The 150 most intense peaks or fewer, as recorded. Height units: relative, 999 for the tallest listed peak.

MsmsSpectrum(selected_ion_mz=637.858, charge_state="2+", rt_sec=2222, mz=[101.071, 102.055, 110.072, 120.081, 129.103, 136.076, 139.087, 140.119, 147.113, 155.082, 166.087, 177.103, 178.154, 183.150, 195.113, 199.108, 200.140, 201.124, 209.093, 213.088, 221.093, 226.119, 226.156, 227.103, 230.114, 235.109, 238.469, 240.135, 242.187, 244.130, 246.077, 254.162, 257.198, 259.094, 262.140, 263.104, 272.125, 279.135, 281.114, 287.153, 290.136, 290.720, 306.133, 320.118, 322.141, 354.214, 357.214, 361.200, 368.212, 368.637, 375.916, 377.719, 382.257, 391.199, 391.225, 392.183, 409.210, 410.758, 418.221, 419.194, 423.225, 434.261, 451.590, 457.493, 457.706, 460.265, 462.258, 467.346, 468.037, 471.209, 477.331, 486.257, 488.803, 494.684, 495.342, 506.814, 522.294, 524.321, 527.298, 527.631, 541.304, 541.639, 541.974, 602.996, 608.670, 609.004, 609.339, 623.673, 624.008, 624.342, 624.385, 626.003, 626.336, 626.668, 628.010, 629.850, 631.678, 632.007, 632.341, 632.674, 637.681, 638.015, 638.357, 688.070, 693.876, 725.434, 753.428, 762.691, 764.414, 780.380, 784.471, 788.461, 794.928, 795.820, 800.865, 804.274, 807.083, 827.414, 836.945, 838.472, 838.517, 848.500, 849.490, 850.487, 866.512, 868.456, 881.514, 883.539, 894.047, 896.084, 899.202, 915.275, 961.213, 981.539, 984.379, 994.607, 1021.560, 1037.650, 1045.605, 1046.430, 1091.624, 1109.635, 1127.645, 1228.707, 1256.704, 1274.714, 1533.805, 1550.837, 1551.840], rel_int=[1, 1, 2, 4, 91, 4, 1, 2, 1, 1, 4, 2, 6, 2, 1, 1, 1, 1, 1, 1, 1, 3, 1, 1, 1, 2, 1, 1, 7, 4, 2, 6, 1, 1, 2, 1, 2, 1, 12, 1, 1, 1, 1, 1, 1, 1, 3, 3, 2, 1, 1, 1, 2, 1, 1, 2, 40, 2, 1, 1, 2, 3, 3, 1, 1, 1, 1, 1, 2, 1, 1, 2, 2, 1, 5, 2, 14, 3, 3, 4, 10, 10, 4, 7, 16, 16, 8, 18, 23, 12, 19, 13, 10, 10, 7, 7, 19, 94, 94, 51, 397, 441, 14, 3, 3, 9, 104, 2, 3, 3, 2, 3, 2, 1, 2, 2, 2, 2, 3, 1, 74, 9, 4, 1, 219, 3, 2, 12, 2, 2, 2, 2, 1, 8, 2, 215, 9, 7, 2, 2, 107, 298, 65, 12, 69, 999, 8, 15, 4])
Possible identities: {"PRKIEEIKDF": "99%"}
Modifications: none
Share of listed intensity explained: 56%
Bonds covered: 8 of 9
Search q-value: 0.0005
From protein: Large ribosomal subunit protein eL38 (RPL38, P63173)
Residues: 2-11
Observed mass: 1273.701 Da
Residues the ladder does not order: P1-R2
Explained peaks:
102.06: Imm-E
120.08: Imm-F
166.09: y1
254.16: b2
263.10: y2-18
281.11: y2
357.21: int. IKD
368.21: b6-18^2
382.26: b3
391.20: y3-18
392.18: y3-17
409.21: y3
467.35: a4
477.33: b4-18
486.26: int. EIKD
488.80: b8-18^2
495.34: b4
522.29: y4
624.39: b5
725.43: a6
753.43: b6
780.38: y6
838.52: a7
848.50: b7-18
849.49: b7-17
850.49: b7-17 isotope
866.51: b7
994.61: b8
1021.56: y8
1091.62: b9-18
1109.64: b9
1274.71: prec

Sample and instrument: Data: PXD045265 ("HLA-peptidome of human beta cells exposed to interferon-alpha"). The sample was taken from Homo sapiens. Conditions of this sample: strain: ECN90 beta-cell line; material: pancreatic beta cells; treatment: interferon-alpha; fraction: even HPLC fractions pool. Protease treatment was omitted before the peptides were measured. Tandem mass spectra were obtained on Q Exactive HF.